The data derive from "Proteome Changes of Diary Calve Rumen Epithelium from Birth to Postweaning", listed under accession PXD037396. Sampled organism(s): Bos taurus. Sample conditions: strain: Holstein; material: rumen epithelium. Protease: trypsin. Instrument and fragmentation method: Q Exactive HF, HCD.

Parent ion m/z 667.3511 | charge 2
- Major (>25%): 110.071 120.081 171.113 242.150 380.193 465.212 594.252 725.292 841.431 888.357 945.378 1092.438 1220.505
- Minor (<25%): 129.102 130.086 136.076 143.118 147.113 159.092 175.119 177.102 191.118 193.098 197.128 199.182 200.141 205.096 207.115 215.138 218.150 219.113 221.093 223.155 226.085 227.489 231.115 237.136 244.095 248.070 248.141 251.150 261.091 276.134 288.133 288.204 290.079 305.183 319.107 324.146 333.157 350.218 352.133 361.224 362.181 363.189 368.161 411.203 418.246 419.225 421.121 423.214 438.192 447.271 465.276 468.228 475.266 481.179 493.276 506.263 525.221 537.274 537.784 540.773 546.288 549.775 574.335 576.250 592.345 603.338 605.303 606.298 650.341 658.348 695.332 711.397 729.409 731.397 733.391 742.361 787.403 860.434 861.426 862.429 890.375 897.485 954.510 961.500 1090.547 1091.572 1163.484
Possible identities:
1. ELHLVHWNSAK: 99%
Mods: none; Calculated monoisotopic mass: 1332.6939 Da; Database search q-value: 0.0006; Peptide ends: one end was not made by the enzyme
Ion assignments:
  147.113 y1+
  218.150 y2+
  305.183 y3+
  419.225 y4+
  605.303 y5+
  742.361 y6+
  841.431 y7+
  954.510 y8+
  1091.572 y9+
  546.288 y9++
  380.193 b3+
  493.276 b4+
  592.345 b5+
  729.409 b6+
  129.102 y1-H2O+
  130.086 y1-NH3+
  200.141 y2-H2O+
  537.784 y9-NH3++
  362.181 b3-H2O+
  475.266 b4-H2O+
  574.335 b5-H2O+
  711.397 b6-H2O+
  506.263 b8-H2O++
  549.775 b9-H2O++
  215.138 a2+
  658.348 p-H2O++
  350.218 HLV internal
  423.214 VHW internal
  525.221 HWNS internal
  110.071 Imm-H
  159.092 Imm-W